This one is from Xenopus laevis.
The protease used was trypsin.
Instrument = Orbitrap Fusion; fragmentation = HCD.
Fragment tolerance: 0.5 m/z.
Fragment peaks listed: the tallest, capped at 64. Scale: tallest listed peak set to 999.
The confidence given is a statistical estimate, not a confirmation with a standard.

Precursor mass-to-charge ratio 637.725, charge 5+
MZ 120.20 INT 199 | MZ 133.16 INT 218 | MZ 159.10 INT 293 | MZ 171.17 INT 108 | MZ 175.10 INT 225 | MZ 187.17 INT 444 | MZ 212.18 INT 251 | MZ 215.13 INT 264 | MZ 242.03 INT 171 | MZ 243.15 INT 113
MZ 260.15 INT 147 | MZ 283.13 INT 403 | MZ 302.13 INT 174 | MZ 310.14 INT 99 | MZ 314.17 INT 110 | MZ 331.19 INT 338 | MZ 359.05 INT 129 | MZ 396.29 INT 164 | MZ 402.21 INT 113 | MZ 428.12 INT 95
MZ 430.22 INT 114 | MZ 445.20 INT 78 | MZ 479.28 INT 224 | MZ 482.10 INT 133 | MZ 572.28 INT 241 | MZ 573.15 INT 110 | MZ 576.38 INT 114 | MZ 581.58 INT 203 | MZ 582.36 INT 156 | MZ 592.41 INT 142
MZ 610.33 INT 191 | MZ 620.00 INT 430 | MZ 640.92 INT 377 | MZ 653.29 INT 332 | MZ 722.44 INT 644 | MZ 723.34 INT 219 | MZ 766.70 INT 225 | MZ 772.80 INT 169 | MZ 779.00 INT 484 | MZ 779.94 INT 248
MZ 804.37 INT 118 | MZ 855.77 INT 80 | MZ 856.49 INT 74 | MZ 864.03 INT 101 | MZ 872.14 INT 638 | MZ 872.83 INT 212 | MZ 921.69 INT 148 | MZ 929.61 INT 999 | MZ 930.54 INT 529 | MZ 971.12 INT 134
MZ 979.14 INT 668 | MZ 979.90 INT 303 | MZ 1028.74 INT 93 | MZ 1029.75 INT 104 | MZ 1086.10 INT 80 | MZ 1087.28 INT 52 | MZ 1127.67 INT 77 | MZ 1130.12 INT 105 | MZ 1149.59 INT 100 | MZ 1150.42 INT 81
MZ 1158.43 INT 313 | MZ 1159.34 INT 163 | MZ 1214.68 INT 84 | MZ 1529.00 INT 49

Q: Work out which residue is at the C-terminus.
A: R = arginine.

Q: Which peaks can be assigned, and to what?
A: 175.10: y1 +R, 331.19: y2 +R, 572.28: y9 2+, 640.92: y10 2+ +H, 779.00: y12 2+ +LY, 872.14: y13 2+ +W, 929.61: y14 2+ +D, 620.00: y14 3+, 979.14: y15 2+ +V, 653.29: y15 3+, 1028.74: y16 2+ +V, 1086.10: y17 2+ +D, 1158.43: y19 2+ +GS, 1214.68: y20 2+ +L, 215.13: b2 +IT, 610.33: b6, 314.17: y2-NH3, 428.12: y3-H2O, 445.20: y7-H2O 2+, 310.14: b3-H2O, 592.41: b6-H2O, 187.17: a2, 120.20: immonium F, 159.10: immonium W

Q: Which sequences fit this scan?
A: ITIPNAFLGSDVVDWLYHHVEGFQDRR
Posterior probability: 99%
Next best: none in contention

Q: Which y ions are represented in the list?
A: y1, y2, y9, y10, y12, y13, y14, y15, y16, y17, y19 and y20.